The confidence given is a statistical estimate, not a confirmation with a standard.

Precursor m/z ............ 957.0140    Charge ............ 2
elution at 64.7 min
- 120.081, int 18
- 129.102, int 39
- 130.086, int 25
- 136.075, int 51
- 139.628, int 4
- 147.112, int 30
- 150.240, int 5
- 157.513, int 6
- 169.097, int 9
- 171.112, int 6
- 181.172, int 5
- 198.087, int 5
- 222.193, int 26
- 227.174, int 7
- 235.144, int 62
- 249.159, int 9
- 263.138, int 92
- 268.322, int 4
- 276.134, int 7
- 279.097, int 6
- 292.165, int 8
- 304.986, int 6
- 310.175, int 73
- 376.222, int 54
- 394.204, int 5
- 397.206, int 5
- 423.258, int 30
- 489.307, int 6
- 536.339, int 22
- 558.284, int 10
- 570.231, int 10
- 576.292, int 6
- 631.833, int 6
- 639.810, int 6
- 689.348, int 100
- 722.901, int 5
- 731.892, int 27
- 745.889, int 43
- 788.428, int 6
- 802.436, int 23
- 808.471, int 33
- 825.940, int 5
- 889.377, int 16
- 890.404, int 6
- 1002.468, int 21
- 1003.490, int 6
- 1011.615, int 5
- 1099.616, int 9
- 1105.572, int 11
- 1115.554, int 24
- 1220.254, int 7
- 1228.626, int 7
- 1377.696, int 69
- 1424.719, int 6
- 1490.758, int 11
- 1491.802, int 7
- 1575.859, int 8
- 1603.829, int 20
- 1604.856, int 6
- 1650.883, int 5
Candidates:
1. VYLLYRPGHYDILYK 99%
PTMs: none; Cleavages seen: 10 of 14; Protein's organism: Mus musculus; Neutral mass: 1912.013 Da; Residues the ladder does not order: V1-Y2, Y5-R6, P7-H9
Explained peaks: 129.102 is y1-H2O, 130.086 is y1-NH3, 136.075 is imm. Y, 147.112 is y1, 227.174 is int LL, 235.144 is a2, 263.138 is b2, 279.097 is int YD, 292.165 is y2-H2O, 310.175 is y2, 376.222 is b3, 423.258 is y3, 489.307 is b4, 536.339 is y4, 570.231 is int PGHYD, 631.833 is b10++, 689.348 is b11++, 745.889 is b12++, 802.436 is b13++, 808.471 is b6, 825.940 is y13++, 1099.616 is b9, 1105.572 is y9, 1377.696 is b11, 1424.719 is y11, 1490.758 is b12, 1650.883 is y13

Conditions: The biological source of the sample is Mus musculus. Recorded for this sample: material: male germ cells; fraction: fraction 5. Peptides were generated by digestion with trypsin. MS/MS on Q Exactive HF, fragmentation by HCD.